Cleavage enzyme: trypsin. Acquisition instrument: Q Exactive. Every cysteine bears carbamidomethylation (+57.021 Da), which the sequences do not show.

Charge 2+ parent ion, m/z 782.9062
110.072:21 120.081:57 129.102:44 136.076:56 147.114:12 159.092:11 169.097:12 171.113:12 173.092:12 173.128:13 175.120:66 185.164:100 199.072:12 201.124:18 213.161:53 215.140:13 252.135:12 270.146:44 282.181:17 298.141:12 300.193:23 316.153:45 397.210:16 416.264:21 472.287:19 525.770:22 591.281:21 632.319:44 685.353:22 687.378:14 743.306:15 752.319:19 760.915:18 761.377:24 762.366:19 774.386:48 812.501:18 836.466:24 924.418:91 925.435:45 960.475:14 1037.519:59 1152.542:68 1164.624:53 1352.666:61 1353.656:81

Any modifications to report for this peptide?
No, nothing to report.

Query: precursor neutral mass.
Evaluating 2 × (m/z − 1.00728) gives 1563.798 Da.

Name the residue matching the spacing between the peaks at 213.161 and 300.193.
The spacing of 87.032 matches serine (S), whose residue mass is 87.032.

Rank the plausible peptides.
LVSLDLYECPVTR
Match confidence: 99%
Competing matches: nothing close

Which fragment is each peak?
Y immonium at 136.08 | internal SL-CO at 173.13 | y1 at 175.12 | a2 at 185.16 | internal SL at 201.12 | b2 at 213.16 | b3-H2O at 282.18 | internal SLD-H2O at 298.14 | b3 at 300.19 | internal SLD at 316.15 | y4 at 472.29 | y5 at 632.32 | precursor-NH3^2 at 774.39 | y7 at 924.42 | y8 at 1037.52 | y9 at 1152.54 | y11 at 1352.67

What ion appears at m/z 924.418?
The ion y7 gives the peak at m/z 924.418; it corresponds to the last 7 residues (YECPVTR), charge 1+.

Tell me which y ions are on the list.
y1, y4, y5, y7, y8, y9 and y11.

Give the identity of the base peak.
That peak, m/z 185.164, is a2: the first 2 residues (LV), charge 1+, minus CO.

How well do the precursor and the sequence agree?
Error +0.7 ppm vs. calculated m/z 782.9056.